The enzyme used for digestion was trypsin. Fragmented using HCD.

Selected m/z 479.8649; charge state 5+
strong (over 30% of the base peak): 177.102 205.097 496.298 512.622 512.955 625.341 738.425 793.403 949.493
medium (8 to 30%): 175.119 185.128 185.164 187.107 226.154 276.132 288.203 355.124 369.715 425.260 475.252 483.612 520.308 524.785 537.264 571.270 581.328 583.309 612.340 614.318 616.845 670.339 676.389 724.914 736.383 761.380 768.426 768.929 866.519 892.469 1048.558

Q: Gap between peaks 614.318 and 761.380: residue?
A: The interval measures 147.062 and matches phenylalanine (F), residue mass 147.068.

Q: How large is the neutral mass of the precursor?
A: The m/z less the proton mass (1.00728), all multiplied by 5, is 2394.288 Da.

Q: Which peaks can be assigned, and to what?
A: 175.119 is y1; 288.203 is y2; 425.260 is y3; 496.298 is y4; 625.341 is y5; 738.425 is y6; 369.715 is y6++; 866.519 is y7; 612.340 is y10++; 676.389 is y11++; 724.914 is y12++; 483.612 is y12+++; 768.426 is y13++; 512.622 is y13+++; 614.318 is b5; 761.380 is b6; 583.309 is int PKEEV; 512.955 is y13+++ isotope; 768.929 is y13++ isotope

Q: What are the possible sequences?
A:
- IKEENFVSPKEEVKLEAHIR | firm, 99%